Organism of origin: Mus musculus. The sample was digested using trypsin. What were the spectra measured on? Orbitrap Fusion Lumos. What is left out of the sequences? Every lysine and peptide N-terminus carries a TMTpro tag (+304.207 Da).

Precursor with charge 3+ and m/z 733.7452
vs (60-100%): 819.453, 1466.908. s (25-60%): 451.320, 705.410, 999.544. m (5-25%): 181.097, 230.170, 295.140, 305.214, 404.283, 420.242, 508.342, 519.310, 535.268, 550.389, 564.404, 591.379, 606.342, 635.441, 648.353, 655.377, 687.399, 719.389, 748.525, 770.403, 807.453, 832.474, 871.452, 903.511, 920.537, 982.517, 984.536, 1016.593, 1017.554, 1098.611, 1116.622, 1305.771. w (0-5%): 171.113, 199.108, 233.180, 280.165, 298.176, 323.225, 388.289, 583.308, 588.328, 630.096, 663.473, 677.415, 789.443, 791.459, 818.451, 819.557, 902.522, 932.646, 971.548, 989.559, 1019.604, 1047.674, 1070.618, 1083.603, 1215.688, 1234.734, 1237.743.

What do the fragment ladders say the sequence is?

The precursor m/z of 733.7452 at charge 3+ translates to a neutral mass of 2198.214 Da.

From a start of water plus a proton (19.018), the y ions read from the C-terminal end:
y1 451.320: +432.302 = K(+304.21)
y2 508.342: +57.022 = G
y3 655.377: +147.035 = M(+15.99)
y4 770.403: +115.026 = D
y5 871.452: +101.049 = T
y6 984.536: +113.084 = L/I
y7 1083.603: +99.067 = V
Whole peptide (MH+) minus the last y ion: 1115.62 = a stretch that the mass alone does not identify

b ions: N-terminus first, starting mass one proton (1.007):
b1 404.283: +403.276 = V with the terminal +304.21
b2 519.310: +115.027 = perhaps D
b3 606.342: +87.032 = S
b4 705.410: +99.068 = V
b5 819.453: +114.043 = N
b7 1017.554: +198.101 = a gap that fits P + T (order open)
b8 1116.622: +99.068 = V
b9 1215.688: +99.066 = V

From these steps alone: V[115.027 Da]SVN[198.101 Da]VVLTDM(ox)GK. Mass does not tell L from I, so L stands for either.

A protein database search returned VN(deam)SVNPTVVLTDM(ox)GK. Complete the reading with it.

N(deam) weighs 115.027, for the gap of 115.027.
PT weighs 198.100, for the gap of 198.101.
Total: 2198.211 Da calculated, 2198.214 Da from the precursor.

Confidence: almost certain
Identified fragments: int PT-CO 171.11, int PT-H2O 181.10, int PT 199.11, int PTV-H2O 280.17, int PTV 298.18, cleaved tag 305.21, b1 404.28, y1 451.32, y2 508.34, b2 519.31, b3-H2O 588.33, y3-CH4SO 591.38, b3 606.34, y3 655.38, a4 677.42, b4-H2O 687.40, b4 705.41, y4 770.40, a5 791.46, y5-CH4SO 807.45, b5 819.45, y5 871.45, y6-CH4SO 920.54, y6 984.54, a7 989.56, b7-H2O 999.54, b7 1017.55, y7-CH4SO 1019.60, y7 1083.60, b8-H2O 1098.61, b8 1116.62, b9 1215.69